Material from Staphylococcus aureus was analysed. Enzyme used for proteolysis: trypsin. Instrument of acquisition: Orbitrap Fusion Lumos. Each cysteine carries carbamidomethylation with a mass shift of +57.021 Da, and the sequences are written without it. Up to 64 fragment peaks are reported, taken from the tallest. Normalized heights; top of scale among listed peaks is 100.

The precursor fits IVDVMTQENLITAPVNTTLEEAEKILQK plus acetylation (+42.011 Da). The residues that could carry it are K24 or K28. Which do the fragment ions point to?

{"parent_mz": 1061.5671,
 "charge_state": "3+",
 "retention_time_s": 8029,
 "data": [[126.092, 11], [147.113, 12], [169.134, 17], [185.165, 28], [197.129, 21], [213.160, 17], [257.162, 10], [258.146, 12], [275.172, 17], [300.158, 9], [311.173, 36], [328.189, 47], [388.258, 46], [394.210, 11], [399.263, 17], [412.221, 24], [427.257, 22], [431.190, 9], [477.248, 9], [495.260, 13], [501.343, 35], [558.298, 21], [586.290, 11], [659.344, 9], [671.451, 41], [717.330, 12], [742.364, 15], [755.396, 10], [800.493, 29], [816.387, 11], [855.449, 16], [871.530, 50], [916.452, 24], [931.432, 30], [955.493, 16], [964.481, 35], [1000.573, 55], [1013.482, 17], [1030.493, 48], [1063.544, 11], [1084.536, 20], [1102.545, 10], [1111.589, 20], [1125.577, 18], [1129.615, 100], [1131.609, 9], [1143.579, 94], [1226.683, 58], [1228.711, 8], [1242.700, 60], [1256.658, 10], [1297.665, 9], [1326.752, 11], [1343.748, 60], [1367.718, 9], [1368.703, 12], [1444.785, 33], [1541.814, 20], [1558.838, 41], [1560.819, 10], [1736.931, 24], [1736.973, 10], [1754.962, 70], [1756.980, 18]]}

The evidence from y2 at 275.172, y3 at 388.258 and y4 at 501.343 fits K24 and not K28. site: K24 | peptide: IVDVMTQENLITAPVNTTLEEAEK(ac)ILQK.

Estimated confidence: 90%
Fragment assignments:
y1: 147.113
y2: 275.172
y3: 388.258
y4: 501.343
y5: 671.451
y6: 800.493
y7: 871.530
y8: 1000.573
y9: 1129.615
y10: 1242.700
y11: 1343.748
y12: 1444.785
y13: 1558.838
y15: 1754.962
b2: 213.160
b3: 328.189
b4: 427.257
b5: 558.298
b6: 659.344
b8: 916.452
b9: 1030.493
b10: 1143.579
b11: 1256.658
y2-H2O: 257.162
y2-NH3: 258.146
y13-NH3: 1541.814
a2: 185.165
a4: 399.263
internal-PV-CO: 169.134
internal-PV: 197.129
internal-EK(ac): 300.158
internal-PVN: 311.173
internal-PVNT: 412.221
Imm-K(ac)-NH3: 126.092